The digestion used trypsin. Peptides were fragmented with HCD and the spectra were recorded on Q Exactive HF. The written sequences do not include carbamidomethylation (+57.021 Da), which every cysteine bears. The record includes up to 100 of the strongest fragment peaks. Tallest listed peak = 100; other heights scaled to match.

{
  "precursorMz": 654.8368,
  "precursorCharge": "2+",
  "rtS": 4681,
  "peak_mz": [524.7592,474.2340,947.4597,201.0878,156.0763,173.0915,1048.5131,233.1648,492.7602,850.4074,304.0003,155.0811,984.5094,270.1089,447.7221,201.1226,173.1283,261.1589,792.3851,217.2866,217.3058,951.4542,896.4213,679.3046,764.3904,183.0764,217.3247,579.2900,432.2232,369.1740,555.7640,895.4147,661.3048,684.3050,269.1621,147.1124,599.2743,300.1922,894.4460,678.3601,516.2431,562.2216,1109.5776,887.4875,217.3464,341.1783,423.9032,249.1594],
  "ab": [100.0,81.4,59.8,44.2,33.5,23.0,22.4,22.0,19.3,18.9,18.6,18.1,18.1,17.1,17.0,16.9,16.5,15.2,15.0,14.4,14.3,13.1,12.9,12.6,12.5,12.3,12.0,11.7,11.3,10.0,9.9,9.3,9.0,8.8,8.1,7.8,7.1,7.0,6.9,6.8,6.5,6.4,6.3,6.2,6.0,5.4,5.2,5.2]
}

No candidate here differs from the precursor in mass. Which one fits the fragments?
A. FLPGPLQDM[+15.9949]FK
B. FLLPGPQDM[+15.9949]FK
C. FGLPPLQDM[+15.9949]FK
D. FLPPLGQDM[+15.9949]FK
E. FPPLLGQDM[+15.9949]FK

A, peptide FLPGPLQDM[+15.9949]FK.

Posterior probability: 99%
Peak assignments: y1 (147.1124), a2 (233.1648), b2 (261.1589), y7++ (447.7221), y9-CH4SO++ (492.7602), y9-NH3++ (516.2431), y9++ (524.7592), y5 (684.3050), y7 (894.4460), y8 (951.4542), y9-CH4SO (984.5094), y9 (1048.5131)